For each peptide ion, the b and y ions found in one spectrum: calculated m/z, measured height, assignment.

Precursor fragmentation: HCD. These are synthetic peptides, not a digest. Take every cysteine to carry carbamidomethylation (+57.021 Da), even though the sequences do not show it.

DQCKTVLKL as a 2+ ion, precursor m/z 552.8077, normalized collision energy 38
132.1019 15 y1
244.0928 63 b2
260.1969 100 y2
373.2809 16 y3
404.1234 42 b3
431.2650 3 y7²⁺
472.3493 5 y4
532.2184 17 b4
573.3970 11 y5
633.2661 43 b5
701.4920 11 y6
732.3345 30 b6
845.4186 12 b7
861.5226 17 y7

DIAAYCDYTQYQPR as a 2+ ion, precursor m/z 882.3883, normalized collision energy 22
229.1183 26 b2
272.1717 100 y2
300.1554 81 b3
371.1925 70 b4
400.2303 55 y3
534.2559 24 b5
563.2936 31 y4
691.3522 30 y5
697.2957 51 y10²⁺
768.3328 36 y12²⁺
792.3999 40 y6
1070.4901 46 y8
1230.5208 91 y9
1393.5841 88 y10
1464.6212 35 y11

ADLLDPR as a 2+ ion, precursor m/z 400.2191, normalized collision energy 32
175.1190 7 y1
187.0713 6 b2
272.1717 100 y2
300.1554 3 b3
387.1987 2 y3
500.2827 4 y4
613.3668 3 y5
728.3937 2 y6

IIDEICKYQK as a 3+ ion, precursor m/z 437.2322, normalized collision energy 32
147.1128 33 y1
227.1754 14 b2
275.1714 11 y2
342.2024 3 b3
363.6838 9 y5²⁺
420.2258 34 y6²⁺
438.2347 38 y3
471.2449 5 b4
484.7471 20 y7²⁺
542.2606 86 y8²⁺
566.3297 27 y4
598.8026 42 y9²⁺
726.3604 100 y5
839.4444 47 y6
968.4870 21 y7
1083.5139 35 y8

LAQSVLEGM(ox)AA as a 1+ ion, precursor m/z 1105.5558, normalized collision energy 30
185.1284 27 b2
308.1275 30 y3
313.1870 96 b3
365.1489 45 y4
400.2191 67 b4
494.1915 27 y5
499.2875 97 b5
607.2756 100 y6
612.3715 39 b6
741.4141 25 b7
798.4356 37 b8
921.4346 9 y9
945.4710 12 b9

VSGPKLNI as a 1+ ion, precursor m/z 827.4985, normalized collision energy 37
187.1077 9 b2
244.1292 21 b3
246.1448 13 y2
341.1819 18 b4
359.2289 13 y3
469.2769 62 b5
487.3239 16 y4
582.3610 100 b6
584.3766 43 y5
641.3981 26 y6
696.4039 32 b7
728.4301 19 y7

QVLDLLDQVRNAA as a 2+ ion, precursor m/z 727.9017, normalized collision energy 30
161.0921 6 y2
228.1343 57 b2
341.2183 41 b3
431.2361 49 y4
456.2453 22 b4
530.3045 24 y5
569.3293 14 b5
658.3631 47 y6
773.3900 100 y7
797.4404 6 b7
886.4741 98 y8
999.5582 53 y9
1114.5851 75 y10
1227.6692 100 y11

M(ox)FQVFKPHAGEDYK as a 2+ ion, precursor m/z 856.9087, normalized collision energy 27
147.1128 19 y1
310.1761 36 y2
423.1697 39 b3
522.2381 46 b4
702.3243 45 b12²⁺
709.8568 18 y12²⁺
783.3910 21 y13²⁺
819.3632 18 y7
916.4159 100 y8
1044.5109 23 y9
1102.5503 20 b9
1159.5717 16 b10
1191.5793 55 y10
1290.6477 37 y11